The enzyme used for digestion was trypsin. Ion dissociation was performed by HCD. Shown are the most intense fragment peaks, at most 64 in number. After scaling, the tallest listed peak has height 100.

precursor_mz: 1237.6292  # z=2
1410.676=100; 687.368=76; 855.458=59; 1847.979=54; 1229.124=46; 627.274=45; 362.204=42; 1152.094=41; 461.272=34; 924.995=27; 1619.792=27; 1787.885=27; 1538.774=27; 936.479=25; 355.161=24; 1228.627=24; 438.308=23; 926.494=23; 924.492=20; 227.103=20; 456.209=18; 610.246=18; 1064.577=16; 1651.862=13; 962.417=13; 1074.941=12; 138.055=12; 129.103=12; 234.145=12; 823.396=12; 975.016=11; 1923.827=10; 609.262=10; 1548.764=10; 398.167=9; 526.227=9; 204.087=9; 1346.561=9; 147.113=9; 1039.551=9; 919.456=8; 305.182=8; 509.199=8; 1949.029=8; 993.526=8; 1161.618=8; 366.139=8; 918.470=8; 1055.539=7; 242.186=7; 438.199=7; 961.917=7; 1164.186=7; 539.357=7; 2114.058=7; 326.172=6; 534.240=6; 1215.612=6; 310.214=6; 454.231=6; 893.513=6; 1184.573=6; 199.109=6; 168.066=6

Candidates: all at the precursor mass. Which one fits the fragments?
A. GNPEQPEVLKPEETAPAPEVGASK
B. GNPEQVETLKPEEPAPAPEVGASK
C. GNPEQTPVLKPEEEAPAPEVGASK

Answer C: GNPEQTPVLKPEEEAPAPEVGASK. Compare the matched b and y ions: 16 for A, 16 for B and 28 for C.

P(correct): 99%
Fragment annotation: y1 at 147.113 | y2 at 234.145 | y3 at 305.182 | y4 at 362.204 | y5 at 461.272 | y7 at 687.368 | y9 at 855.458 | y10 at 926.494 | y11 at 1055.539 | y12 at 1184.573 | y14 at 1410.676 | y15 at 1538.774 | y16 at 1651.862 | y18 at 1847.979 | y18++ at 924.492 | y19 at 1949.029 | y19++ at 975.016 | y22++ at 1152.094 | b4 at 398.167 | b5 at 526.227 | b6 at 627.274 | b8 at 823.396 | b9 at 936.479 | b10 at 1064.577 | b11 at 1161.618 | b14 at 1548.764 | b15 at 1619.792 | b17 at 1787.885 | y1-H2O at 129.103 | b5-NH3 at 509.199 | b6-H2O at 609.262 | b6-NH3 at 610.246 | b9-H2O at 918.470 | b9-NH3 at 919.456 | precursor-H2O++ at 1228.627 | internal TP at 199.109 | internal PE at 227.103 | internal LK at 242.186 | internal PVL at 310.214 | internal PEV at 326.172 | internal PEQ at 355.161 | internal PVLK at 438.308 | internal PEVGA at 454.231 | internal PEQT at 456.209 | y18++ 13C at 924.995 | precursor-H2O++ 13C at 1229.124